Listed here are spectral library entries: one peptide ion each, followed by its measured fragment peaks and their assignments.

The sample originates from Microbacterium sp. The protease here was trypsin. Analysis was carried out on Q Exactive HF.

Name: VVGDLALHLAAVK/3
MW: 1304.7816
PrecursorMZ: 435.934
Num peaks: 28
110.07 20 imm H
120.08 3
127.05 4
129.10 30 y1-H2O
130.09 24 y1-NH3
147.11 30 y1
157.13 8 int(LA-CO)
171.15 100 a2
175.12 7
183.12 6
185.13 4 int(LA)
199.14 17 b2
201.12 4
213.09 5
246.18 6 y2
251.15 3 int(LH)
272.12 5 int(VGD)
286.14 26 int(GDL)
317.22 3 y3
322.19 5 int(ALH)
357.17 6 int(GDLA)
388.25 5 y4
501.34 7 y5
506.31 5
638.40 20 y6
751.48 11 y7
822.52 13 y8
862.48 12
Confidence: confident

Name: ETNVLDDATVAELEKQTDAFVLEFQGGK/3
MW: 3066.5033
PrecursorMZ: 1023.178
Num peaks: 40
213.09 29 b2-H2O
214.12 15 int(NV)
216.10 14 int(TN)
231.10 19 b2
261.16 36 y3
283.10 31
299.14 11
309.12 44
327.13 100 b3-H2O
345.14 75 b3
372.19 13 y4-NH3
381.18 19
389.21 25 y4
398.20 73
416.22 28 a4
426.20 57 b4-H2O
444.21 39 b4
484.20 11
536.28 52 y5
539.28 14 b5-H2O
665.33 38 y6
778.41 51 y7
877.48 28 y8
1005.51 11 y18²⁺
1095.59 34 y10
1106.07 13
1141.59 14
1199.11 20
1210.61 20 y11
1256.12 24 y23²⁺
1256.62 56 y23²⁺ M+1
1311.66 27 y12
1312.66 56 y24²⁺
1362.70 12
1439.72 24 y13
1567.82 20 y14
1696.86 15 y15
1809.96 11 y16
1810.93 12
2010.04 11 y18
Confidence: confident

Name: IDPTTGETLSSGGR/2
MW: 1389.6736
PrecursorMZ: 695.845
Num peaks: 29
116.07 4
171.11 45 int(PT-CO)
181.10 21 int(PT-H2O)
183.11 6
185.09 7
199.11 60 int(PT)
201.12 15 a2
229.12 17 b2
264.13 6
282.15 29
289.16 6 y3
296.13 4 int(DPT-H2O)
314.14 5 int(DPT)
376.19 6 y4
458.22 5
463.23 34 y5
486.22 5 int(PTTGE)
509.51 4
576.31 16 y6
677.36 41 y7
806.40 20 y8
863.42 91 y9
964.26 7
964.47 100 y10
1047.50 5 y11-H2O
1065.52 44 y11
1075.50 8
1162.57 36 y12
1277.59 7 y13
Confidence: confident

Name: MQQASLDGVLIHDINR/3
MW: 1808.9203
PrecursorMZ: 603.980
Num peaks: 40
129.07 6
129.10 21
136.08 15
149.07 77
155.08 10
172.11 13 int(QA-CO)
173.13 20 int(SL-CO)
175.12 32 y1
182.09 5
200.10 13 int(QA)
201.12 17 int(SL)
232.11 4 a2
240.10 17
243.08 34 b2-NH3
253.09 5 int(HD)
260.11 71 b2
269.12 5 int(QAS-H2O)
270.18 4 int(GVL)
272.12 13 int(DGV)
286.14 4 int(LDG)
287.13 6 int(QAS)
289.16 11 y2
302.53 6
311.14 6
316.15 6 int(SLD)
380.16 5
385.21 6 int(LDGV)
388.17 14 b3
402.25 39 y3
497.24 6
517.27 36 y4
555.24 5
654.33 100 y5
732.35 5
767.41 62 y6
880.50 61 y7
1036.59 37 y9
1151.62 33 y10
1264.69 4 y11
1351.73 15 y12
Confidence: confident

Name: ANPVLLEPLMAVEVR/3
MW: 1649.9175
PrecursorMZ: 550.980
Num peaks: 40
120.08 30
129.10 5
141.07 25
143.12 32 int(AV-CO)
152.04 5
158.09 20 a2
169.06 34 b2-NH3
169.13 38 int(PV-CO)
171.11 7 int(AV)
175.09 5
175.12 36 y1
183.15 39 int(PL-CO)
186.09 41 b2
197.13 42 int(PV)
199.18 7
211.14 19 int(PL)
229.12 7 int(VE)
233.16 8
243.13 8 int(LE)
244.16 17
257.16 14 y2-NH3
274.19 69 y2
283.14 5 b3
310.21 33 int(PVL)
373.26 6
382.21 18 b4
403.23 26 y3
423.30 13 int(PVLL)
478.27 14 b5-NH3
495.29 14 b5
502.30 37 y4
573.34 88 y5
608.38 5 b6
649.39 6 int(PVLLEP)
704.38 100 y6
737.42 14 b7
817.46 20 y7
914.51 50 y8
1043.56 14 y9
1156.63 5 y10
Confidence: confident